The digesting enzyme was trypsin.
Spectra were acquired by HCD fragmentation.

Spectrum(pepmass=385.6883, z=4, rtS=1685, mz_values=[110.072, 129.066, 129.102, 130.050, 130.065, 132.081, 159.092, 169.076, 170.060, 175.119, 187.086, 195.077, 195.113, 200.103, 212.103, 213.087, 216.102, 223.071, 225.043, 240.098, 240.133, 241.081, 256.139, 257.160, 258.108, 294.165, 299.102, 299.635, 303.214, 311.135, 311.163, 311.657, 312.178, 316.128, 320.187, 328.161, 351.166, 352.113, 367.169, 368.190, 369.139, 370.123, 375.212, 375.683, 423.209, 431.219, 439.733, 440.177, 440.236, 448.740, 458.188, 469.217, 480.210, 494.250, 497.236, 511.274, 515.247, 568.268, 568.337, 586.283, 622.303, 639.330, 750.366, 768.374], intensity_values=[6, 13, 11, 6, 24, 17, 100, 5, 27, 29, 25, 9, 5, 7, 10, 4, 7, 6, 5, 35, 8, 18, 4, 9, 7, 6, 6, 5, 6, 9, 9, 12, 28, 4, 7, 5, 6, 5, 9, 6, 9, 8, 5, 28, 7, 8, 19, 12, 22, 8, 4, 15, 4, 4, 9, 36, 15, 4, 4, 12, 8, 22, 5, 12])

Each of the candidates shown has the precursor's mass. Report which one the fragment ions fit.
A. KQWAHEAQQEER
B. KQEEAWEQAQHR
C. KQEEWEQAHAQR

KQEEAWEQAQHR, candidate B. Counting the matched b and y ions gives 2 for A, 10 for B and 6 for C.

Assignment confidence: almost certain
Fragment ions:
* 110.07 = imm(H)
* 159.09 = imm(W)
* 175.12 = y1
* 200.10 = int(QA)
* 240.10 = int(QE-H2O)
* 240.13 = b2-NH3
* 256.14 = y4 2+
* 257.16 = b2
* 258.11 = int(QE)
* 294.17 = y2-H2O
* 311.66 = y5-NH3 2+
* 312.18 = y2
* 316.13 = int(WE)
* 328.16 = int(QAQ)
* 368.19 = b3-H2O
* 375.68 = y6-H2O 2+
* 423.21 = y3-NH3
* 440.24 = y3
* 458.19 = int(QEEA)
* 469.22 = y7-NH3 2+
* 494.25 = y4-NH3
* 497.24 = b4-H2O
* 511.27 = y4
* 515.25 = b4
* 568.27 = b5-H2O
* 586.28 = b5
* 622.30 = y5-NH3
* 639.33 = y5
* 750.37 = y6-H2O
* 768.37 = y6